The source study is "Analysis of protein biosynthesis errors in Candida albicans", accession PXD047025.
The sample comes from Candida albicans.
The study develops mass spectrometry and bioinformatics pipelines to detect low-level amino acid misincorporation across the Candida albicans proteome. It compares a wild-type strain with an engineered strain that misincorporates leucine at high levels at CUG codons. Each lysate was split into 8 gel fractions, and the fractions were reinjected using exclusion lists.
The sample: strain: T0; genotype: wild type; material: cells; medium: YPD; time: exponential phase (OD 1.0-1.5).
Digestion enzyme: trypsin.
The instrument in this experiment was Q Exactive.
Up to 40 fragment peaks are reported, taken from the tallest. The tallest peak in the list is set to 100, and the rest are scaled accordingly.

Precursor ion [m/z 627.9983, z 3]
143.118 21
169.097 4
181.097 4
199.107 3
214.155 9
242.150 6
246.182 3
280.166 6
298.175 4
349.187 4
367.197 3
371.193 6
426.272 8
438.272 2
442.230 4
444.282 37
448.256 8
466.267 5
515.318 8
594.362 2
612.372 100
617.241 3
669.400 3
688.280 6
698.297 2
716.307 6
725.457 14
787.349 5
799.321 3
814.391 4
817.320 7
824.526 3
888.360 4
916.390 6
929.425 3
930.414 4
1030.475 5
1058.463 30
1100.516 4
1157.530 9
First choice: [+57.0215]-IAEAKDEDEVIPAPTVK
Conf.: likely, 70%
Other contenders: none of these (unlikely, 30%)
Peaks accounted for: 246.182 is y2, 444.282 is y4, 515.318 is y5, 612.372 is y6, 725.457 is y7, 824.526 is y8, 242.150 is b2, 371.193 is b3, 442.230 is b4, 814.391 is b7, 929.425 is b8, 1058.463 is b9, 1157.530 is b10, 426.272 is y4-H2O, 594.362 is y6-H2O, 298.175 is y6-NH3++, 143.118 is a1, 214.155 is a2, 1030.475 is a9, 169.097 is internal-PA, 181.097 is internal-PT-H2O, 199.107 is internal-PT, 367.197 is internal-PAPT, 466.267 is internal-PAPTV